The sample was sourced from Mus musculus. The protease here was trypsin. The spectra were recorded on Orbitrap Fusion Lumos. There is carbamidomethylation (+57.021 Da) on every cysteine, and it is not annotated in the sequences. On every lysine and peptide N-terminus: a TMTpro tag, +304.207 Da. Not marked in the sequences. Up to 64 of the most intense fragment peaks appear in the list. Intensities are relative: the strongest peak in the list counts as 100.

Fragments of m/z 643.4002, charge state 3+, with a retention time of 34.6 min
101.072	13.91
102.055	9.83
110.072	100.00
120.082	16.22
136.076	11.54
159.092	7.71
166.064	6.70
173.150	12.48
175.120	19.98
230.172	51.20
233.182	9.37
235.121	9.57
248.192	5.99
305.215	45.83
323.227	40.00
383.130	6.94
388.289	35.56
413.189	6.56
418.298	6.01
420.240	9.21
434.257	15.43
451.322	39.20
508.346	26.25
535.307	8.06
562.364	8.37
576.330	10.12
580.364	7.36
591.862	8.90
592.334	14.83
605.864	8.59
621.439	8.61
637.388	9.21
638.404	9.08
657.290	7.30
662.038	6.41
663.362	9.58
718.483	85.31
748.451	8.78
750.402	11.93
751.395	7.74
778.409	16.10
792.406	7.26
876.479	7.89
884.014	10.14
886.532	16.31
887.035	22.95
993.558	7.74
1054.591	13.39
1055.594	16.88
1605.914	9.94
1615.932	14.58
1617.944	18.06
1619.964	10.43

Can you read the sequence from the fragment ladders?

The precursor's neutral mass is 1927.179 Da, given m/z 643.4002 and charge 3+.

y ions, from the C-terminus, starting at water plus a proton (19.018):
y1 451.322: +432.304 = K(+304.21)
y2 508.346: +57.024 = G
y3 621.439: +113.093 = L/I
y4 718.483: +97.044 = P
Beyond the last y ion, up to the whole peptide (MH+): 1209.70 = an open gap

b-ion ladder, read starting at the N-terminus, from a single proton (1.007):
b1 434.257: +433.250 = E with the terminal +304.21
b2 535.307: +101.050 = T
b3 592.334: +57.027 = G
b4 778.409: +186.075 = W

b 778.409 plus y 718.483 differs from the neutral mass plus two protons by 432.30 = K(+304.21)

The matching sequence is ETGWKPLGK, which has a calculated mass of 1927.171 Da. The ladders do not distinguish L from I.

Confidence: near certain, 99%
Labelled peaks: 451.322 = y1+ | 508.346 = y2+ | 621.439 = y3+ | 718.483 = y4+ | 434.257 = b1+ | 535.307 = b2+ | 592.334 = b3+ | 778.409 = b4+ | 605.864 = b5++ | 637.388 = prec-H2O+++ | 102.055 = immonium E | 159.092 = immonium W | 305.215 = tag ion